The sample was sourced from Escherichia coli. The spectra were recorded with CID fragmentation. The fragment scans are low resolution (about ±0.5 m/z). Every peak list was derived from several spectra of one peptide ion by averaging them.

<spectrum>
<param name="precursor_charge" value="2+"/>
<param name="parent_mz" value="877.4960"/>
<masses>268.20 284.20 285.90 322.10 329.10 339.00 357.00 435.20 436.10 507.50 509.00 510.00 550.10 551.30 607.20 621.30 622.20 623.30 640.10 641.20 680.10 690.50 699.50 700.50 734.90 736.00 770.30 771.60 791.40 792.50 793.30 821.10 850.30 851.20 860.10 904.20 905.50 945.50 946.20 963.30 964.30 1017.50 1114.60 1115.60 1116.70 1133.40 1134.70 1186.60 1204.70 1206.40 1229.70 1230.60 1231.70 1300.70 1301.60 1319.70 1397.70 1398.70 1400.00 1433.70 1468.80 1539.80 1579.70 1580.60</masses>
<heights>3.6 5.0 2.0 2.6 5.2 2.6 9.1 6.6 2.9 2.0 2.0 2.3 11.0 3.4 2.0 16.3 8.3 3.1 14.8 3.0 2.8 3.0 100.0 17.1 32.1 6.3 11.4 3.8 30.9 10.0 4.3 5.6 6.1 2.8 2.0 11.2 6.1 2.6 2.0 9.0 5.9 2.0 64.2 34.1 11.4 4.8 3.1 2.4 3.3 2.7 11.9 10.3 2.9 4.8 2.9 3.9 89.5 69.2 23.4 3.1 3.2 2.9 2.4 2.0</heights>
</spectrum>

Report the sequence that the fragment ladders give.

A neutral mass of 1752.977 Da follows from the precursor at m/z 877.4960 with charge 2+.

y ladder as read from the C-terminus, with water plus a proton (19.018) as the base:
y2 322.10: +303.08 = a gap (could be F + R, or M(+15.99) + R, in either order)
y3 435.20: +113.10 = L/I
y4 550.10: +114.90 = D
y5 621.30: +71.20 = A
y7 791.40: +170.10 = a gap (could be A + V, or G + L/I, in either order)
y8 904.20: +112.80 = L/I
y9 1017.50: +113.30 = L/I
y10 1114.60: +97.10 = P
y11 1229.70: +115.10 = D
y12 1300.70: +71.00 = A
y13 1397.70: +97.00 = P
y14 1468.80: +71.10 = A
y15 1539.80: +71.00 = A
Between the last y ion and the whole peptide (MH+): 214.18 = a gap (could be D + V, or L/I + T, in either order)

The b series is read from the N-terminus and starts from a proton (1.007):
b? 357.00: +355.99 = an open gap
b? 640.10: +283.10 = a gap (could be P + W, in either order)
b? 850.30: +210.20 = a gap (could be L/I + P, in either order)
b? 963.30: +113.00 = L/I
b? 1133.40: +170.10 = a gap (could be A + V, or G + L/I, in either order)
b? 1204.70: +71.30 = A
b? 1319.70: +115.00 = D
b? 1579.70: +260.00 = a gap (could be E + M, or F + L/I, or L/I + M(+15.99), or P + Y, in either order)
Delta (MH+ - H2O - last b): 156.27 = R

b 1579.70 plus y 322.10 differs from the neutral mass plus two protons by 146.81 = F

Together the steps give [214.18]AAPADPLL[170.10]ADLFR, with each open stretch written as its mass. L = Leu or Ile.

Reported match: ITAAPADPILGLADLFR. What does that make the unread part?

The gap of 214.18 is IT, calculated 214.132.
The gap of 170.10 is GL, calculated 170.106.
Calculated mass 1752.977 Da; observed 1752.977 Da.

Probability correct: 99%
Matched peaks: {"268.20": "b3-H2O", "322.10": "y2", "329.10": "a4", "339.00": "b4-H2O", "357.00": "b4", "435.20": "y3", "550.10": "y4", "621.30": "y5", "640.10": "b7", "641.20": "b7 M+1", "699.50": "y13(2+)", "734.90": "y14(2+)", "770.30": "y15(2+)", "791.40": "y7", "792.50": "y7 M+1", "821.10": "y16(2+)", "850.30": "b9", "851.20": "b9 M+1", "904.20": "y8", "945.50": "b10-H2O", "963.30": "b10", "964.30": "b10 M+1", "1017.50": "y9", "1114.60": "y10", "1115.60": "y10 M+1", "1133.40": "b12", "1186.60": "b13-H2O", "1204.70": "b13", "1229.70": "y11", "1230.60": "y11 M+1", "1300.70": "y12", "1319.70": "b14", "1397.70": "y13", "1398.70": "y13 M+1", "1468.80": "y14", "1539.80": "y15", "1579.70": "b16", "1580.60": "b16 M+1"}